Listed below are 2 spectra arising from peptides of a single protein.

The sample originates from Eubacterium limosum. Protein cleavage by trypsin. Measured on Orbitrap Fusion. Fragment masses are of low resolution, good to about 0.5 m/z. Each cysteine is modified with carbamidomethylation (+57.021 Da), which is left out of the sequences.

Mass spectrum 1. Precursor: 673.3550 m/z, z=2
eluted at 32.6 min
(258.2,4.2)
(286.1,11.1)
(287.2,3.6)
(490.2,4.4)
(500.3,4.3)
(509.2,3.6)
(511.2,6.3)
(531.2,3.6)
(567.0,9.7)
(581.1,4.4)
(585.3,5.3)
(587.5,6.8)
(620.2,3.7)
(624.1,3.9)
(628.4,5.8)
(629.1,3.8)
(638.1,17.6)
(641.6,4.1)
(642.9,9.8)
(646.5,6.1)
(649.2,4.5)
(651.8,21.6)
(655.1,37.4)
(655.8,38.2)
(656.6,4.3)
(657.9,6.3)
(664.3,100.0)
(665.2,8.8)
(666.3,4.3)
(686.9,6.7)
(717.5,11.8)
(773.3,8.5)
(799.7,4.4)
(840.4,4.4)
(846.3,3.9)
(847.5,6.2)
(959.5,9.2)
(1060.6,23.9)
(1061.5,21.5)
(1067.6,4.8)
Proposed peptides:
#1 VWTLENIEVDK | 99%
Marked peaks:
(258.2,4.2) = a2
(286.1,11.1) = b2
(287.2,3.6) = n/a
(490.2,4.4) = y4
(500.3,4.3) = b4
(509.2,3.6) = n/a
(511.2,6.3) = n/a
(531.2,3.6) = n/a
(567.0,9.7) = n/a
(581.1,4.4) = n/a
(585.3,5.3) = y5-H2O
(587.5,6.8) = n/a
(620.2,3.7) = n/a
(624.1,3.9) = y10++
(628.4,5.8) = n/a
(629.1,3.8) = n/a
(638.1,17.6) = n/a
(641.6,4.1) = n/a
(642.9,9.8) = n/a
(646.5,6.1) = n/a
(649.2,4.5) = n/a
(651.8,21.6) = n/a
(655.1,37.4) = n/a
(655.8,38.2) = n/a
(656.6,4.3) = n/a
(657.9,6.3) = n/a
(664.3,100.0) = prec-H2O++
(665.2,8.8) = n/a
(666.3,4.3) = n/a
(686.9,6.7) = n/a
(717.5,11.8) = y6
(773.3,8.5) = n/a
(799.7,4.4) = n/a
(840.4,4.4) = n/a
(846.3,3.9) = y7
(847.5,6.2) = n/a
(959.5,9.2) = y8
(1060.6,23.9) = y9
(1061.5,21.5) = n/a
(1067.6,4.8) = b9-NH3

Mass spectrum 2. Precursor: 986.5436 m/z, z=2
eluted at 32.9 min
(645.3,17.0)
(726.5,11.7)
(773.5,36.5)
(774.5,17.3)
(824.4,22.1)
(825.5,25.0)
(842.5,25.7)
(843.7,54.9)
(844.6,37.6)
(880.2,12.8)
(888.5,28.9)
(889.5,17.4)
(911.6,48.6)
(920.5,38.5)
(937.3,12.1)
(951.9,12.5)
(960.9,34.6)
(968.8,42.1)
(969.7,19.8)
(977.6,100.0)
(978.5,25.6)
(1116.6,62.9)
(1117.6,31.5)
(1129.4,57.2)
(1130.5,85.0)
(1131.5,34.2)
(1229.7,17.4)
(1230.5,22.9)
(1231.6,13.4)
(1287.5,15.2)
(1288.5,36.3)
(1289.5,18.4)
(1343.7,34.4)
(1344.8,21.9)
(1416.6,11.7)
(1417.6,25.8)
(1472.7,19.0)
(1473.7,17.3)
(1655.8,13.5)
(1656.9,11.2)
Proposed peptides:
#1 VWTLENIEVDKTNIGLK | 99%
Marked peaks:
(645.3,17.0) = y6
(726.5,11.7) = n/a
(773.5,36.5) = y7
(774.5,17.3) = y7 M+1
(824.4,22.1) = n/a
(825.5,25.0) = n/a
(842.5,25.7) = n/a
(843.7,54.9) = n/a
(844.6,37.6) = n/a
(880.2,12.8) = n/a
(888.5,28.9) = y8
(889.5,17.4) = y8 M+1
(911.6,48.6) = n/a
(920.5,38.5) = n/a
(937.3,12.1) = y16++
(951.9,12.5) = n/a
(960.9,34.6) = n/a
(968.8,42.1) = n/a
(969.7,19.8) = n/a
(977.6,100.0) = prec-H2O++
(978.5,25.6) = n/a
(1116.6,62.9) = y10
(1117.6,31.5) = y10 M+1
(1129.4,57.2) = n/a
(1130.5,85.0) = n/a
(1131.5,34.2) = n/a
(1229.7,17.4) = y11
(1230.5,22.9) = n/a
(1231.6,13.4) = n/a
(1287.5,15.2) = n/a
(1288.5,36.3) = n/a
(1289.5,18.4) = n/a
(1343.7,34.4) = y12
(1344.8,21.9) = y12 M+1
(1416.6,11.7) = n/a
(1417.6,25.8) = n/a
(1472.7,19.0) = y13
(1473.7,17.3) = y13 M+1
(1655.8,13.5) = b14
(1656.9,11.2) = b14 M+1

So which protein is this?
Electron transfer flavoprotein small subunit (B2M23_01175, A0AAC9W1U6).

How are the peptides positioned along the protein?
VWTLENIEVDK (202-212), VWTLENIEVDKTNIGLK (202-218).

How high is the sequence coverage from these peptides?
That is 17 of 260 residues, so 7%.